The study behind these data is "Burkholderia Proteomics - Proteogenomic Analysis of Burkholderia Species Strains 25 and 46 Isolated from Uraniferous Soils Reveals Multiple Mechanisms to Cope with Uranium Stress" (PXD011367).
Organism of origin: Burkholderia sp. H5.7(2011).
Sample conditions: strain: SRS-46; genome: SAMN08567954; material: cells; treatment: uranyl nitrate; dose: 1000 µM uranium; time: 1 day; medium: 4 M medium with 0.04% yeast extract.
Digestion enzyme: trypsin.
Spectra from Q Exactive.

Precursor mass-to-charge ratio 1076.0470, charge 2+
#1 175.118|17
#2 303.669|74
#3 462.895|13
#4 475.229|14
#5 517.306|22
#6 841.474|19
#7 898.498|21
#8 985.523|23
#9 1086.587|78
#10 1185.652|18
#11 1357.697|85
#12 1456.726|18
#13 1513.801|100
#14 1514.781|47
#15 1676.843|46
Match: AFANAYGVD(+57.02)VTSGPLNGLTAR
Confidence: 90%
Calculated monoisotopic mass: 2150.0756 Da
Mass error: +1.8 ppm
Explained intensity: 74%
Bond coverage: 10 of 20
Measured neutral mass: 2150.079 Da
Order taken from the database: A1-A5, G7-V8, P14-N16, G17-A20
Fragment matches: 175.118 y1 | 475.229 b5 | 517.306 y5 | 841.474 y8 | 898.498 y9 | 985.523 y10 | 1086.587 y11 | 1185.652 y12 | 1357.697 y13 | 1513.801 y15 | 1676.843 y16